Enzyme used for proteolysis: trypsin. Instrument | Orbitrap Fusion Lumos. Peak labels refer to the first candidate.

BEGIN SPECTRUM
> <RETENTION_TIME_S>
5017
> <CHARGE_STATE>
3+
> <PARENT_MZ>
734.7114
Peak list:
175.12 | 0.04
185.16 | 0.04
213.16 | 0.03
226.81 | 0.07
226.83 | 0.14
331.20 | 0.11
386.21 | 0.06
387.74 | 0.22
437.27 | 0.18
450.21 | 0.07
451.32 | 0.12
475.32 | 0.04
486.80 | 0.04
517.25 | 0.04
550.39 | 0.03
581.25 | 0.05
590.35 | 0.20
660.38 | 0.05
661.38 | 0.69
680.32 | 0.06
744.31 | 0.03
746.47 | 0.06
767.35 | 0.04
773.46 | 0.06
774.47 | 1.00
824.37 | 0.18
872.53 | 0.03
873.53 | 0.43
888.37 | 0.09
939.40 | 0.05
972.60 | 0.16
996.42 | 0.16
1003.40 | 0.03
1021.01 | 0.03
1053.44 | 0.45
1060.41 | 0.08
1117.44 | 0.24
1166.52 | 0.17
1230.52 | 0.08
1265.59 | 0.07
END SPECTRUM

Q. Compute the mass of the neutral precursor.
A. The m/z less the proton mass (1.00728), all multiplied by 3, is 2201.112 Da.

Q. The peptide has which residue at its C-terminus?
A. Arginine [R].

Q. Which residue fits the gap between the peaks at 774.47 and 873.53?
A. It works out to 99.06, which fits valine (V) (residue mass 99.07).

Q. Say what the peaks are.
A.
774.47: b5
661.38: b4
1053.44: y11-CH4SO
873.53: b6
1117.44: y11
590.35: b3
824.37: y8-CH4SO
1166.52: y12-CH4SO
996.42: y10-CH4SO
972.60: b7
888.37: y8
1060.41: y10
1230.52: y12
450.21: y4
1265.59: y13-CH4SO
746.47: a5
386.21: y4-CH4SO
680.32: y6-CH4SO
581.25: y5
939.40: y9-CH4SO
517.25: y5-CH4SO
475.32: b2
175.12: y1
767.35: y7-CH4SO
185.16: internal LV-CO
744.31: y6
1003.40: y9
213.16: internal LV

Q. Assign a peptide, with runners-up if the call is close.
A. {"(tmtpro)-GIDALVVIGGDGSYMGAM(ox)R": "95%"}

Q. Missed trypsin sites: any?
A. Missed cleavages: none.